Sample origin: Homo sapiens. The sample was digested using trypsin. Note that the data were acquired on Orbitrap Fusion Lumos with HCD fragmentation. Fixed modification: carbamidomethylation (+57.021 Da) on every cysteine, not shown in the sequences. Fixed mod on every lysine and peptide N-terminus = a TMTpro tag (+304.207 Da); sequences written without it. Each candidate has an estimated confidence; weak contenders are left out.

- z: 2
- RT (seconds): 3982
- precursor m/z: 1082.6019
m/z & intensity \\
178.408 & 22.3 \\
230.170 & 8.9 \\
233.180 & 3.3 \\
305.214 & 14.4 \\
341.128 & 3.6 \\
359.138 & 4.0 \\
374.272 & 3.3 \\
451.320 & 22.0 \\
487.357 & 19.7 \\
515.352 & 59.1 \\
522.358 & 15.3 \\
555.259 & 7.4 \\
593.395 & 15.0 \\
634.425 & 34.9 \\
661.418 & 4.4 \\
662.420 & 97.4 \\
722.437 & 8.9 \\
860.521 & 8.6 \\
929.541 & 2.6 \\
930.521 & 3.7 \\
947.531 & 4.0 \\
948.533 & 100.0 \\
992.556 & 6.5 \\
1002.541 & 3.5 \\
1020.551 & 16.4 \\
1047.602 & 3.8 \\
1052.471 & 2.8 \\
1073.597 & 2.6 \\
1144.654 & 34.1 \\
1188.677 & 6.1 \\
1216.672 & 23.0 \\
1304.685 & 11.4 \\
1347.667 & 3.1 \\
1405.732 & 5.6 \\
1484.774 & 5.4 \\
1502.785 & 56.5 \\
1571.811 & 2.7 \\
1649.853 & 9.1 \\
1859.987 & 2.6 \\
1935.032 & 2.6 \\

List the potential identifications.
PLFPTCPVPEEAAK [high]

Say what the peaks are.
451.320,y1
522.358,y2
593.395,y3
722.437,y4
948.533,y6
1047.602,y7
1144.654,y8
1304.685,y9
1405.732,y10
1502.785,y11
1649.853,y12
515.352,b2
662.420,b3
860.521,b5
1020.551,b6
1216.672,b8
1571.811,b11
930.521,y6-H2O
1484.774,y11-H2O
1002.541,b6-H2O
374.272,a1
487.357,a2
634.425,a3
992.556,a6
1188.677,a8
1073.597,p-H2O++
341.128,internal PTC-H2O
359.138,internal PTC
555.259,internal PTCPV
305.214,intact tag

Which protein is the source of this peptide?
Putative L-type amino acid transporter 1-like protein IMAA (SLC7A5P2, Q9GIP4), residues 159 to 172 (not unique: other genes encoding it, 1).